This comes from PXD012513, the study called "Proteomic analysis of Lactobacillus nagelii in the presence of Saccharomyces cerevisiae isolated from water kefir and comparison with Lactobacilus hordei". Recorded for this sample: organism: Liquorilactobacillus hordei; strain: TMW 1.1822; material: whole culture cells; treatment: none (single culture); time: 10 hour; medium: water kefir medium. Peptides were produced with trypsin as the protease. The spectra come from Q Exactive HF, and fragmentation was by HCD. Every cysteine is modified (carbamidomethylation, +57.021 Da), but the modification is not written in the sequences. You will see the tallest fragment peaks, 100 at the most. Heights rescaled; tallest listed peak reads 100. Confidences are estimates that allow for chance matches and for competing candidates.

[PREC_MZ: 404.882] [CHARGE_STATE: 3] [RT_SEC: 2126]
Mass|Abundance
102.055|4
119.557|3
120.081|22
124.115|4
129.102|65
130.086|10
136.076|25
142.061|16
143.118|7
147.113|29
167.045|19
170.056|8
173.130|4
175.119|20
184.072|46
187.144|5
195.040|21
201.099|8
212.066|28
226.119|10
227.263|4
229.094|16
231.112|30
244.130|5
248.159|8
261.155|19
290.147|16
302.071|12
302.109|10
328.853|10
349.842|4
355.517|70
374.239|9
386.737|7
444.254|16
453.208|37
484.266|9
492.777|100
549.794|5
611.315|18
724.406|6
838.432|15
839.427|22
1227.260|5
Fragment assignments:
| m/z | ion |
|---|---|
| 147.113 | y_1 |
| 261.155 | y_2 |
| 374.239 | y_3 |
| 386.737 | y_6²⁺ |
| 444.254 | y_7²⁺ |
| 492.777 | y_8²⁺ |
| 328.853 | y_8³⁺ |
| 549.794 | y_9²⁺ |
| 229.094 | b_2 |
| 129.102 | y_1-H2O |
| 130.086 | y_1-NH3 |
| 244.130 | y_2-NH3 |
| 484.266 | y_8-NH3²⁺ |
| 212.066 | b_2-NH3 |
| 201.099 | a_2 |
| 611.315 | PDRLE internal |
| 102.055 | imm(E) |
Leading candidate: NNPDRLELNK
ID confidence: 99%
Other possibilities: none
Backbone bonds with an ion: 7 of 9; Protein match: Large ribosomal subunit protein bL33 (rpmG, A0A3Q8CXT4); Organism: Liquorilactobacillus hordei; Measured neutral mass: 1211.624 Da; Residues whose order the peaks leave open: R5-E7